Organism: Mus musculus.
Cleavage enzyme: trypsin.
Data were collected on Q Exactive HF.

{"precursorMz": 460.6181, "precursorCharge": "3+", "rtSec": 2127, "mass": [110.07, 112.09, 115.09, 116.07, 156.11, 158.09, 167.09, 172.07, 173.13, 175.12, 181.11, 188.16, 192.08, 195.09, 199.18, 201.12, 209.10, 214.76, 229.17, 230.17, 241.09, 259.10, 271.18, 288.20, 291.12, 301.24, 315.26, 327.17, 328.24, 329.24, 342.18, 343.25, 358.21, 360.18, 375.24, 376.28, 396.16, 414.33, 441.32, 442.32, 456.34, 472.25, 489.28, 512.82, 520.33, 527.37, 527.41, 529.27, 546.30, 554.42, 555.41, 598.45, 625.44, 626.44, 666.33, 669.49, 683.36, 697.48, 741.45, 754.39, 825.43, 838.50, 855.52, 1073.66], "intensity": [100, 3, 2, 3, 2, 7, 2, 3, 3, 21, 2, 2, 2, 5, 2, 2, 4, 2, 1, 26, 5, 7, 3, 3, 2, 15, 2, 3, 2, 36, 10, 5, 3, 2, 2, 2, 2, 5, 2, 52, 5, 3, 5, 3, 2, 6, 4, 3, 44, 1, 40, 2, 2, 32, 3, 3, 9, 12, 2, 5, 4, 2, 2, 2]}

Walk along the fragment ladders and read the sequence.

Precursor: m/z 460.6181; charge: 3+; neutral mass: 1378.832 Da.

y-ion series, C-terminus onward, starting at 19.018 (water plus a proton):
y1 175.12: +156.10 = R
y2 288.20: +113.08 = L/I
y3 375.24: +87.04 = S
y4 489.28: +114.04 = N
y5 546.30: +57.02 = G
y6 683.36: +137.06 = H
y7 754.39: +71.03 = A
y8 825.43: +71.04 = A
From the final y ion to the full peptide (MH+): 554.41 = a stretch that the mass alone does not identify

We read the b series from the N-terminus, starting from a proton (1.007):
b1 329.24: +328.23 = V with the terminal +229.16
b2 442.32: +113.08 = L/I
b3 555.41: +113.09 = L/I
b4 626.44: +71.03 = A
b5 697.48: +71.04 = A

Calculated mass 1378.825 Da; matched peptide [TMT6plex]-VLIAAHGNSLR. Caveat: nothing in these steps tells L from I.

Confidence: almost certain
Matched peaks:
y1: 175.12
y2: 288.20
y3: 375.24
y4: 489.28
y5: 546.30
y6: 683.36
y6^2: 342.18
y7: 754.39
y8: 825.43
b1: 329.24
b2: 442.32
b3: 555.41
b4: 626.44
b5: 697.48
y1-17: 158.09
y2-17: 271.18
y3-17: 358.21
y4-17: 472.25
y5-17: 529.27
y6-17: 666.33
a1: 301.24
a2: 414.33
a3: 527.41
a4: 598.45
a5: 669.49
int. HG-28: 167.09
int. GN: 172.07
int. SL-28: 173.13
int. AH-28: 181.11
int. HG: 195.09
int. SL: 201.12
int. AH: 209.10
int. GNS-18: 241.09
int. GNS: 259.10
int. HGNS: 396.16
immonium H: 110.07
immonium R-17: 112.09
intact tag: 230.17